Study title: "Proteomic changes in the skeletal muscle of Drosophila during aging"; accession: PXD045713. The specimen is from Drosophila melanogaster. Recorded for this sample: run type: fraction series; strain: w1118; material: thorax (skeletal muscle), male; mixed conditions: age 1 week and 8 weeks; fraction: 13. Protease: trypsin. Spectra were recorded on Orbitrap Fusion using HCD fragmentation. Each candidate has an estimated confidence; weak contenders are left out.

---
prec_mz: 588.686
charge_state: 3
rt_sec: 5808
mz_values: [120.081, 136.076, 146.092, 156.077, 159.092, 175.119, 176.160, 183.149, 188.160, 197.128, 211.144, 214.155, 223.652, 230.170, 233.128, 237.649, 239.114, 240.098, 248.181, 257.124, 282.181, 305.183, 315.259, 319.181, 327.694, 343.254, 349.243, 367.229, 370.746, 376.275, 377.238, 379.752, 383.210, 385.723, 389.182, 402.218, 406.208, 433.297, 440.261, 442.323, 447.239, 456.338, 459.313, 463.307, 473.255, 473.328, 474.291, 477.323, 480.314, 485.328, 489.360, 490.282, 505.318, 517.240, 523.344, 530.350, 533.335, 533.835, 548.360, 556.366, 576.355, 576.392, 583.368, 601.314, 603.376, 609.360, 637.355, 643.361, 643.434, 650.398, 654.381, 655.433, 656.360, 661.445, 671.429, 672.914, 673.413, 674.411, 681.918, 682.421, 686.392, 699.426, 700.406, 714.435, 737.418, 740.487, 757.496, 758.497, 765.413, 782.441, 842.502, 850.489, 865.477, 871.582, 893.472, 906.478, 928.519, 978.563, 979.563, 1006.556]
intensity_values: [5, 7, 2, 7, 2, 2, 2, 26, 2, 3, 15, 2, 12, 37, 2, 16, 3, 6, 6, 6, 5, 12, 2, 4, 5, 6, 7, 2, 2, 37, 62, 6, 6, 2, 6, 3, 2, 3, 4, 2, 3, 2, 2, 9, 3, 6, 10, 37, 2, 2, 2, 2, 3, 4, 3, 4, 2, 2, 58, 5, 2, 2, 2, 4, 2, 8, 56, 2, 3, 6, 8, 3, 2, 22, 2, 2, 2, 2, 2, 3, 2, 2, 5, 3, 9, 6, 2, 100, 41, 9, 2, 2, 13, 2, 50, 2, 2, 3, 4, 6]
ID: [TMT6plex]-FPYQQIPLATK[TMT6plex]
Certainty: 99%
Close rivals: none
Modified residues: a TMT 6/10/11-plex tag on the N-terminus and a TMT 6/10/11-plex tag on K11 | Calculated monoisotopic mass: 1763.0387 Da | Share of listed intensity explained: 73% | Bonds covered: 10 of 10 | Protein match: LD45266p (Dmel\CG1575, Q9W3K4) | Species: Drosophila melanogaster | Measured neutral mass: 1763.036 Da
Assigned peaks:
376.275 → y1
477.323 → y2
548.360 → y3
661.445 → y4
758.497 → y5
379.752 → y5(2+)
871.582 → y6
377.238 → b1
474.291 → b2
637.355 → b3
765.413 → b4
893.472 → b5
1006.556 → b6
459.313 → y2-H2O
530.350 → y3-H2O
643.434 → y4-H2O
740.487 → y5-H2O
370.746 → y5-H2O(2+)
349.243 → a1
609.360 → a3
737.418 → a4
865.477 → a5
978.563 → a6
183.149 → int IP-CO
211.144 → int IP
257.124 → int QQ
282.181 → int PLA
389.182 → int PYQ
517.240 → int PYQQ
120.081 → imm(F)
136.076 → imm(Y)
230.170 → intact tag